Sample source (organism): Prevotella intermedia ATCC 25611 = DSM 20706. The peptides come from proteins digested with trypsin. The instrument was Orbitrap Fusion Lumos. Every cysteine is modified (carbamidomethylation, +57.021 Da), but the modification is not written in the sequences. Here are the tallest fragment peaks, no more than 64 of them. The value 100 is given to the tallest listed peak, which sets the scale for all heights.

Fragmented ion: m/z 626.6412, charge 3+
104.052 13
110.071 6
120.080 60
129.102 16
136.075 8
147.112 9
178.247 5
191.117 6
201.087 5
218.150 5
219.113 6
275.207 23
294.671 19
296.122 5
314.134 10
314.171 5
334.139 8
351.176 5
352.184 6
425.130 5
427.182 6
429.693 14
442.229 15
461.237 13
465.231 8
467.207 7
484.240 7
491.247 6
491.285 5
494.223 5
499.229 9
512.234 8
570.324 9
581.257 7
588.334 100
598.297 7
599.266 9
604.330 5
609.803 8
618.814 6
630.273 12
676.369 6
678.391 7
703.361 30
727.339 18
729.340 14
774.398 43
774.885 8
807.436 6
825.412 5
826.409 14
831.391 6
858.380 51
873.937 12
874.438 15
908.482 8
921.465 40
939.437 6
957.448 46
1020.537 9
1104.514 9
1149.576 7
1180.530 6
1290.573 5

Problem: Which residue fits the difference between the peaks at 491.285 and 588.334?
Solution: Difference 97.049, in line with proline (P) (residue mass 97.053).

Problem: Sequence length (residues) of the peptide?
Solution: Residues: 16.

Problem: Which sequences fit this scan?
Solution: MPTHYVEVFADPTDKK, probability 99%

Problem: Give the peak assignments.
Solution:
* 104.052 = M immonium
* 110.071 = H immonium
* 120.080 = F immonium
* 129.102 = y1-H2O
* 136.075 = Y immonium
* 147.112 = y1
* 191.117 = internal FA-CO
* 219.113 = internal FA
* 275.207 = y2
* 294.671 = y5++
* 296.122 = internal DPT-H2O
* 314.134 = internal DPT
* 334.139 = internal FAD
* 352.184 = y6++
* 429.693 = b7++
* 442.229 = internal PTDK
* 461.237 = y8++
* 467.207 = b4
* 491.247 = internal YVEV
* 491.285 = y4
* 499.229 = internal PTHY
* 570.324 = y5-H2O
* 588.334 = y5
* 598.297 = internal PTHYV
* 630.273 = b5
* 703.361 = y6
* 727.339 = internal PTHYVE
* 729.340 = b6
* 774.398 = y7
* 774.885 = y13++
* 825.412 = y14++
* 858.380 = b7
* 873.937 = y15++
* 874.438 = y15++ isotope
* 921.465 = y8
* 939.437 = b8-H2O
* 957.448 = b8
* 1020.537 = y9
* 1104.514 = b9
* 1149.576 = y10
* 1290.573 = b11

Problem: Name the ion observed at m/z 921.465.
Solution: m/z 921.465 corresponds to y8, i.e. the last 8 residues (FADPTDKK), charge 1+.

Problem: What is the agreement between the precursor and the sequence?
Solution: Theoretical m/z 626.6416; mass error -0.6 ppm.